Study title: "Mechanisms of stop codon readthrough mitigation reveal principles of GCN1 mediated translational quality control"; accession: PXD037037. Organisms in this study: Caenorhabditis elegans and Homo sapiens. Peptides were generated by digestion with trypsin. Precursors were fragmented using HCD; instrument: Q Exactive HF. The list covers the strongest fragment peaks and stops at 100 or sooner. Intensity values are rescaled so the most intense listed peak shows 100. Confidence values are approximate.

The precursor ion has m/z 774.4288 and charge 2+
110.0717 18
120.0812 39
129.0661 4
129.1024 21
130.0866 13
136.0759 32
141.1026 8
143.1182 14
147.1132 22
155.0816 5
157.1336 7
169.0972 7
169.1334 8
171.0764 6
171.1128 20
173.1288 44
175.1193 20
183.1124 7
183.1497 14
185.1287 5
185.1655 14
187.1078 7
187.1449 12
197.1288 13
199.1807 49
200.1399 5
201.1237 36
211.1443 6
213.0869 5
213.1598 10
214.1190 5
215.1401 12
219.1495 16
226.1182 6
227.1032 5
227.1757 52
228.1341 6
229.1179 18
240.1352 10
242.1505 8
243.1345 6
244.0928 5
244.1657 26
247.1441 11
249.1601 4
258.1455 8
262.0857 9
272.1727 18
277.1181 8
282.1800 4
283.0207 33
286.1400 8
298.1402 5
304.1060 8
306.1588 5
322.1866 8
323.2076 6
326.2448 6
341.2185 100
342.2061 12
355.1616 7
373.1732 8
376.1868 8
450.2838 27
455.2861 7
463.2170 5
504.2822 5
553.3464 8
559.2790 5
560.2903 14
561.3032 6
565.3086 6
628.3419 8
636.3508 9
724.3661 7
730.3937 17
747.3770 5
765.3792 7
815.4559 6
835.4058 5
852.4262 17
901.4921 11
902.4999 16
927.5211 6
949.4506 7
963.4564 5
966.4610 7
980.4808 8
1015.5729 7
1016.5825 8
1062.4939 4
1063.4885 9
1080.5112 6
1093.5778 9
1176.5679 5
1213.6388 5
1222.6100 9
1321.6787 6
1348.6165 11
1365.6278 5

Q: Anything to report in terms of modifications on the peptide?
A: None to report.

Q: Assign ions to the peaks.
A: [(147.1132, "y1 +K"), (244.1657, "y2 +P"), (341.2185, "y3 +P"), (504.2822, "y4 +Y"), (561.3032, "y5 +G"), (724.3661, "y6 +Y"), (852.4262, "y7 +Q"), (980.4808, "y8 +Q"), (1093.5778, "y9 +L"), (1222.6100, "y10 +E"), (1321.6787, "y11 +V"), (227.1757, "b2 +LL"), (326.2448, "b3 +V"), (455.2861, "b4 +E"), (129.1024, "y1-H2O"), (130.0866, "y1-NH3"), (323.2076, "y3-H2O"), (835.4058, "y7-NH3"), (963.4564, "y8-NH3"), (199.1807, "a2"), (136.0759, "imm Y")]

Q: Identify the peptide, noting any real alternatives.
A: LLVELQQYGYPPK [99%]

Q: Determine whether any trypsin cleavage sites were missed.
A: None present.

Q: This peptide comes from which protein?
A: Putative peroxisomal biogenesis factor 19 (prx-19, P34453, Caenorhabditis elegans), residues 237 to 249.

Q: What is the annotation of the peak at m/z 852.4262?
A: The peak at m/z 852.4262 belongs to y7, i.e. the last 7 residues (QYGYPPK), charge 1+.

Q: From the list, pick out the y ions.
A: y1, y2, y3, y4, y5, y6, y7, y8, y9, y10 and y11.